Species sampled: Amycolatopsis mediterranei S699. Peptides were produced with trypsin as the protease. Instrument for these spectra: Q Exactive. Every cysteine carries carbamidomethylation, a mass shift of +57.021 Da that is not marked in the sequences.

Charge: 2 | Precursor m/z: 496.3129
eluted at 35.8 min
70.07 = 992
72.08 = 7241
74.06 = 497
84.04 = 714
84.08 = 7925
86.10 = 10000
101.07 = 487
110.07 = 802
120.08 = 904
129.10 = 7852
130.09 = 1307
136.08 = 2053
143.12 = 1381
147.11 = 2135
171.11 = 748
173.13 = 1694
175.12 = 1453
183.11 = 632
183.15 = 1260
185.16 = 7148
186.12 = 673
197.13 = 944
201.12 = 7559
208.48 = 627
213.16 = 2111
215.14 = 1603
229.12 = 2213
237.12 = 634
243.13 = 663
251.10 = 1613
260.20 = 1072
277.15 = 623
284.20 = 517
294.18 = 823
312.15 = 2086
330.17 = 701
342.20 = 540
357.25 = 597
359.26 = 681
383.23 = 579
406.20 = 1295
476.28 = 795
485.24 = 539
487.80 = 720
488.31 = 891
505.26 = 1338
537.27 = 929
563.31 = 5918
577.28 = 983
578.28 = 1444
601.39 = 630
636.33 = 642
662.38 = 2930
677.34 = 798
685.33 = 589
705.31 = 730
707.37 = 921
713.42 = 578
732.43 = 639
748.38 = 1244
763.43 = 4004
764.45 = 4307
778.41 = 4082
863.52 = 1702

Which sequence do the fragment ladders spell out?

With m/z 496.3129 and charge 2+, the precursor has a neutral mass of 990.611 Da.

y ladder as read from the C-terminus, with water plus a proton (19.018) as the base:
y1 147.11: +128.09 = K
y2 260.20: +113.09 = L/I
y3 359.26: +99.06 = V
y4 488.31: +129.05 = E
y5 601.39: +113.08 = L/I
y6 764.45: +163.06 = Y
y7 863.52: +99.07 = V
From the final y ion to the whole peptide (MH+): 128.10 = K

Spectrum assigned to KVYLEVLK (calc. 990.611 Da). Caveat: nothing in these steps tells L from I.

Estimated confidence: 99%
What each peak is: 72.08 imm V | 84.04 imm E-H2O | 84.08 imm K-NH3 | 86.10 imm L/I | 129.10 y1-H2O | 130.09 y1-NH3 | 136.08 imm Y | 147.11 y1 | 260.20 y2 | 342.20 internal LEV | 359.26 y3 | 406.20 internal YLE | 487.80 p-NH3++ | 488.31 y4 | 505.26 internal VYLE | 601.39 y5 | 732.43 b6 | 764.45 y6 | 863.52 y7
Probable second peptide in the scan: LVAAVNEFK [z=2] - 213.16 b2 | 284.20 b3 | 294.18 y2 | 537.27 y4 | 636.33 y5 | 707.37 y6 | 778.41 y7